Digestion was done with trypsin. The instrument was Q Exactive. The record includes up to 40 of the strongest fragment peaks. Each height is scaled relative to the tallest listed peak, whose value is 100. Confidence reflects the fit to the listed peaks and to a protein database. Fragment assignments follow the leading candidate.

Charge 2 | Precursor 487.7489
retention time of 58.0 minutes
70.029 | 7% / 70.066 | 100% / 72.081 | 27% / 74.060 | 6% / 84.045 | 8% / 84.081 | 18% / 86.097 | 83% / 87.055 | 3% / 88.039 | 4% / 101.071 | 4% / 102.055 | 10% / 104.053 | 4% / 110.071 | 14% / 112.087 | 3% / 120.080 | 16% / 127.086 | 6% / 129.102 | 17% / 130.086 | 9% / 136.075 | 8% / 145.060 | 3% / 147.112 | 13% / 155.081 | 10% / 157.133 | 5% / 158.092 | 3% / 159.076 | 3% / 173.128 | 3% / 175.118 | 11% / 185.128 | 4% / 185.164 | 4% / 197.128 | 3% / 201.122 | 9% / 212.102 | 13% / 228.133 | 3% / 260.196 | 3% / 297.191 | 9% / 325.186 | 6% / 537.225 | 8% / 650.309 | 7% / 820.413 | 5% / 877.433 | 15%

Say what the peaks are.
175.118,y1 +R
537.225,y4 +C[+57.0215]MA
650.309,y5 +I
820.413,y7 +GL
877.433,y8 +G
155.081,b2 +PG
212.102,b3 +G
325.186,b4 +L
158.092,y1-17
127.086,a2
297.191,a4
228.133,GGL internal
70.066,P immonium
86.097,L/I immonium
104.053,M immonium
112.087,R-17 immonium

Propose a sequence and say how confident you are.
PGGLIC[+57.0215]MAR (very high)

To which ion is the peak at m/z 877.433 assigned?
Assignment for m/z 877.433: y8, i.e. the last 8 residues (GGLICMAR), charge 1+.